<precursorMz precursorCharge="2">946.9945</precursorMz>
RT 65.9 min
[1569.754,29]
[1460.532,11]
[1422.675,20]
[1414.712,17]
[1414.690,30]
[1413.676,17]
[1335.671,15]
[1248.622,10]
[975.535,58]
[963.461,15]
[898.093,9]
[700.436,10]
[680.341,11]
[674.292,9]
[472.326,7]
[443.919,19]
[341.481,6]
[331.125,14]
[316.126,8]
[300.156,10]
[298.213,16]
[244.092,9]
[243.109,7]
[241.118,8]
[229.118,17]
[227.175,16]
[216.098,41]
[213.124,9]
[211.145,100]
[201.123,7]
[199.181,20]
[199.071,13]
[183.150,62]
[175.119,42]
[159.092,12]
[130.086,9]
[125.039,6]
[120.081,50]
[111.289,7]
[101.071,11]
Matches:
* LPIFSSSGEPYNELLAR	confident
Calculated monoisotopic mass: 1891.9680 Da
Precursor error: +3.4 ppm
Share of listed intensity explained: 63%
Marked peaks:
[1569.754,29] y14
[1460.532,11] unknown
[1422.675,20] y13
[1414.712,17] unknown
[1414.690,30] unknown
[1413.676,17] unknown
[1335.671,15] y12
[1248.622,10] y11
[975.535,58] y8
[963.461,15] unknown
[898.093,9] unknown
[700.436,10] unknown
[680.341,11] unknown
[674.292,9] unknown
[472.326,7] y4
[443.919,19] unknown
[341.481,6] unknown
[331.125,14] unknown
[316.126,8] unknown
[300.156,10] unknown
[298.213,16] internal LLA
[244.092,9] internal NE
[243.109,7] unknown
[241.118,8] unknown
[229.118,17] unknown
[227.175,16] internal LL
[216.098,41] internal NE-CO
[213.124,9] unknown
[211.145,100] b2
[201.123,7] unknown
[199.181,20] internal LL-CO
[199.071,13] unknown
[183.150,62] a2
[175.119,42] y1
[159.092,12] unknown
[130.086,9] unknown
[125.039,6] unknown
[120.081,50] imm(F)
[111.289,7] unknown
[101.071,11] unknown

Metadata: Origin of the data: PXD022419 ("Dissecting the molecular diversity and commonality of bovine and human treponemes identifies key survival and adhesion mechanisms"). Sample conditions: material: cell pellet. Proteolytic enzyme: trypsin. What were the spectra measured on? Q Exactive.